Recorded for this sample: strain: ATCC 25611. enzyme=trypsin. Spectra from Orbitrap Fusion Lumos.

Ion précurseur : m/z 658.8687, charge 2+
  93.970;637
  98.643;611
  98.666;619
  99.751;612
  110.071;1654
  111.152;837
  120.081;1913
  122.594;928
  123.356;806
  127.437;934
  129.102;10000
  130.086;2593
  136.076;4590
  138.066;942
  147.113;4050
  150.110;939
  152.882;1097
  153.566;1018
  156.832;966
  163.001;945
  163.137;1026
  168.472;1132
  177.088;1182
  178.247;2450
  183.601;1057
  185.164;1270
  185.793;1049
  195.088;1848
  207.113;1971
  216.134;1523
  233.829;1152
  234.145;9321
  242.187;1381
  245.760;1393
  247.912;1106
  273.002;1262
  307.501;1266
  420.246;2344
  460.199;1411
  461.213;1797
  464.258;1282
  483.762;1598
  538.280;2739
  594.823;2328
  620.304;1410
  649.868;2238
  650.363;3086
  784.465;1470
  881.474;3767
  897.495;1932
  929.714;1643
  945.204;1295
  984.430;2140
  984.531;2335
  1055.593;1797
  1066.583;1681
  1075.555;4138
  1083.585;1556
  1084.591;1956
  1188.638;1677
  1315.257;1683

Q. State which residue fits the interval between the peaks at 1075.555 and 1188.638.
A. The gap is 113.083, which matches leucine or isoleucine (L/I), residue mass 113.084.

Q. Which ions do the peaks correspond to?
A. 147.113 y1; 234.145 y2; 420.246 y4; 881.474 y8; 1075.555 y10; 538.280 y10^2; 1188.638 y11; 594.823 y11^2; 242.187 b2; 897.495 b8; 984.531 b9; 129.102 y1-H2O; 130.086 y1-NH3; 216.134 y2-H2O; 483.762 b9-H2O^2; 649.868 parent-H2O^2; 650.363 parent-NH3^2; 195.088 internal-GH; 110.071 H immonium; 120.081 F immonium

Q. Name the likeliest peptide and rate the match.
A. KLGHSNIFSVSK [near certain, 99%]

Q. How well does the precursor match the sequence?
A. Compared with the calculated m/z (658.8697), the error amounts to -1.5 ppm.

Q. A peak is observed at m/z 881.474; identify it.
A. What appears at m/z 881.474 is y8, namely the last 8 residues (SNIFSVSK), charge 1+.

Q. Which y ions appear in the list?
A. y1, y2, y4, y8, y10 and y11.